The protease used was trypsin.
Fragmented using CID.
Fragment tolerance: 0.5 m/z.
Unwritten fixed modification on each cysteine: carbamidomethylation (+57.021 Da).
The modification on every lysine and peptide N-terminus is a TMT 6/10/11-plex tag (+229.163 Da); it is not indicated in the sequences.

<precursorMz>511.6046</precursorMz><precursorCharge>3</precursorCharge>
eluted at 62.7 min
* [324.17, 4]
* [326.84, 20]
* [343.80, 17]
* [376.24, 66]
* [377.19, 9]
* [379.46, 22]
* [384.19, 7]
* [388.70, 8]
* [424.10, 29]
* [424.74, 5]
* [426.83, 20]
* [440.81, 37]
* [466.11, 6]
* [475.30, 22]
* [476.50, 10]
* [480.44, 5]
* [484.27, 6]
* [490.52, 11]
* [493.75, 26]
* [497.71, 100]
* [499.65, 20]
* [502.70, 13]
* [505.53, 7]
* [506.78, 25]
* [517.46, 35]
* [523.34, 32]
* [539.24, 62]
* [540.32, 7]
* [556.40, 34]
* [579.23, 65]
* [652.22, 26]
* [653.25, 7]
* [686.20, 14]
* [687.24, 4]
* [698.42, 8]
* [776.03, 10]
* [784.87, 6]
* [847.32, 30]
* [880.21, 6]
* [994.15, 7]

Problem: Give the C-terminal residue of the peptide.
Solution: That is lysine (K).

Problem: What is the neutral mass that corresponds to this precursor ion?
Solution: Mass (neutral) 1531.792 Da, computed as (m/z − 1.00728) × 3.

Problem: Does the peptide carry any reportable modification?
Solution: No modification to report.

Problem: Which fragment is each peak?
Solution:
376.24 → y1
539.24 → y2
686.20 → y3
343.80 → y3^2+
324.17 → b4^2+
388.70 → b5^2+
847.32 → b6
424.10 → b6^2+
497.71 → b7^2+
579.23 → b8^2+
379.46 → y4^2+ or b5-H2O^2+
505.53 → p-H2O^3+
377.19 → y1 M+1
540.32 → y2 M+1
687.24 → y3 M+1

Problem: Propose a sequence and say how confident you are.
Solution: SDNTEAFYK
Match probability: 99%